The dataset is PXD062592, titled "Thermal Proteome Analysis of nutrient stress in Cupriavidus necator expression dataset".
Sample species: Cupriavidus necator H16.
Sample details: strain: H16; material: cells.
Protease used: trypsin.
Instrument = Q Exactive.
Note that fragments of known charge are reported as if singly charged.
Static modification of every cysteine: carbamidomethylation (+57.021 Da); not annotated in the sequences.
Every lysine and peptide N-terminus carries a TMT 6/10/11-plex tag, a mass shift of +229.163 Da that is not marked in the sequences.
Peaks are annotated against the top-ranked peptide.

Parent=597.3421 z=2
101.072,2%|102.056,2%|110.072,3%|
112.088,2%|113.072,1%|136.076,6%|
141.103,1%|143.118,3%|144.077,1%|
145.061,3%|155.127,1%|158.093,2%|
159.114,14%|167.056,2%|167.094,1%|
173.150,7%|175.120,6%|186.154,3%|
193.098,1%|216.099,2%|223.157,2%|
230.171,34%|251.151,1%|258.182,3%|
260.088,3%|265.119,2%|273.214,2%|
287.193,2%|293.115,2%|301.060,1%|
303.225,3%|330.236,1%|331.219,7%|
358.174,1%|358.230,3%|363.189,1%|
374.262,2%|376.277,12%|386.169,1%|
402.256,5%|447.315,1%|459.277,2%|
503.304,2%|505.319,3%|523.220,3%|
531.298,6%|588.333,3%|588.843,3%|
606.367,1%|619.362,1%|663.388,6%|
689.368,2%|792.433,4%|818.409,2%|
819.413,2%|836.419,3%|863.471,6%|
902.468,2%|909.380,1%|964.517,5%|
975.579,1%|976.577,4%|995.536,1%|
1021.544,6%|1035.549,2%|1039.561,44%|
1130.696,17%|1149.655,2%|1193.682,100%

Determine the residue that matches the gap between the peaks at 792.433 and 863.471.
The spacing comes out at 71.038. That corresponds to alanine (A), residue mass 71.037.

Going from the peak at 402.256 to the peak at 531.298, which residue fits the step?
With a residue mass of 129.043, glutamate (E) matches the gap of 129.042.

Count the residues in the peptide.
Residues: 7.

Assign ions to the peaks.
y(1): 376.277
y(2): 505.319
y(3): 606.367
y(4): 663.388
y(5): 792.433
y(6): 863.471
b(1): 331.219
b(2): 402.256
b(3): 531.298
b(5): 689.368
b(6): 818.409
a(1): 303.225
a(2): 374.262
a(3): 503.304
precursor-18^2: 588.333
precursor: 1193.682
imm. E: 102.056
whole tag: 230.171

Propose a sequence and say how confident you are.
TAEGTEK
ID confidence: 0.99

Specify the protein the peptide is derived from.
Methylenetetrahydrofolate reductase (metF, Q0KF23), residues 15 to 21.

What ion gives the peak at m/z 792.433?
You are looking at y(5) at m/z 792.433, which corresponds to the last 5 residues (EGTEK), charge 1+.

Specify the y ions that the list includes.
y1, y2, y3, y4, y5 and y6.

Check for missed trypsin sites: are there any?
No, none.